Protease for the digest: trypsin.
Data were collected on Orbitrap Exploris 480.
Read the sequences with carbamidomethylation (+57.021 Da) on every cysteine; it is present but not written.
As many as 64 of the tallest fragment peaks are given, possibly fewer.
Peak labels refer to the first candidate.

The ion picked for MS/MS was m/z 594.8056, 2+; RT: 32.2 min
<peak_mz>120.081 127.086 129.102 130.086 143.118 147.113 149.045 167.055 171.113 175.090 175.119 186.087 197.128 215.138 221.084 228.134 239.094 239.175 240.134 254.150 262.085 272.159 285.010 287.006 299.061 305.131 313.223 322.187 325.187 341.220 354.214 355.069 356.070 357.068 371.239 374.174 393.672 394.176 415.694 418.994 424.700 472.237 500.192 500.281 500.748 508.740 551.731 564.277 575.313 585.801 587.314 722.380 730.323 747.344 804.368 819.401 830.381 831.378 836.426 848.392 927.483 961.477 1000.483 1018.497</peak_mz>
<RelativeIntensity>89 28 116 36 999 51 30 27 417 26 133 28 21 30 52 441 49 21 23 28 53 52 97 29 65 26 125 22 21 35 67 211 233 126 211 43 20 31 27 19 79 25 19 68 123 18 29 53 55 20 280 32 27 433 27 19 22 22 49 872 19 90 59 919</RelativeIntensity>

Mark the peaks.
  143.118 a2
  171.113 b2
  175.119 y1
  197.128 internal PV
  215.138 internal LT
  228.134 b3
  254.150 internal GLT-H2O
  262.085 internal TC
  272.159 internal GLT
  313.223 a4
  341.220 b4
  354.214 y3-NH3
  371.239 y3
  374.174 y6^2+
  415.694 y7-H2O^2+
  424.700 y7^2+
  472.237 y8-H2O^2+
  500.281 y4
  500.748 y9-H2O^2+
  585.801 precursor-H2O^2+
  587.314 y5
  730.323 y6-NH3
  747.344 y6
  830.381 y7-H2O
  831.378 y7-H2O isotope
  848.392 y7
  961.477 y8
  1000.483 y9-H2O
  1018.497 y9

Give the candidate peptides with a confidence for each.
- AVGLTCSEPVR (99%)

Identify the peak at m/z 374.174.
The annotation at m/z 374.174 is y6^2+, which stands for the last 6 residues (CSEPVR), charge 2+.

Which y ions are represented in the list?
y1, y3, y4, y5, y6, y7, y8 and y9.

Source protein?
Scavenger receptor cysteine-rich type 1 protein M130 (LOC127362332, A0A8P4KHK5), residues 524 to 534; it is shared, with other genes numbering 5.